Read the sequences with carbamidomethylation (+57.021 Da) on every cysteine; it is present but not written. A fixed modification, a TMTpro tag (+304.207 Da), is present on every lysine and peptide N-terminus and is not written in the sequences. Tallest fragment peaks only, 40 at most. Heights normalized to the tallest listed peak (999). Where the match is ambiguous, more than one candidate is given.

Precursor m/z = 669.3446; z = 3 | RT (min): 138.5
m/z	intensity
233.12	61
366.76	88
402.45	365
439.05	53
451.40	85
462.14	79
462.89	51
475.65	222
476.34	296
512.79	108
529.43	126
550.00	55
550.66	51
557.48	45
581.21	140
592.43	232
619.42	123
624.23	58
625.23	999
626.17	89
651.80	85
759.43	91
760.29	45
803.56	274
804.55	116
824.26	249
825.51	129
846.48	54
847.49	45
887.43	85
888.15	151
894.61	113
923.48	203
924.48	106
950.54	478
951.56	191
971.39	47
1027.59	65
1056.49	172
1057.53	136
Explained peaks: 233.12 is y2, 366.76 is b4++, 402.45 is b5++, 581.21 is b8++, 619.42 is b3, 759.43 is y6, 760.29 is y6 M+1, 803.56 is b5, 804.55 is b5 M+1, 846.48 is y7, 887.43 is b13++, 950.54 is b6, 951.56 is b6 M+1, 1056.49 is y9, 1057.53 is y9 M+1
Best match: GQELAFPLSPDWQVD
Reliability: probable, 90%
Modifications: only the fixed ones; Elemental formula: C86[13C]7H137N19[15N]2O28; Calculated mass: 2005.0117 Da; Precursor mass error: +0.1 ppm; Share of listed intensity explained: 39%; Bonds covered: 7 of 14; Protein: Elongation factor 1-gamma (Eef1g, Q9D8N0); Location: 379-393; Taxon: Mus musculus; Precursor neutral mass: 2005.012 Da; Specificity: one end was not made by the enzyme

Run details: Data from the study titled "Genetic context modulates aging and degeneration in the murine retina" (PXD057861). Sample origin: Mus musculus. The sample: material: retina; mixed conditions: nine mouse strains at 4, 12 and 18 months, both sexes, plus pooled carrier channel. Cleavage enzyme: trypsin. The mass spectrometer used was Orbitrap Eclipse, with CID as the fragmentation method. Fragments were measured at unit resolution, so match them within 0.5 m/z.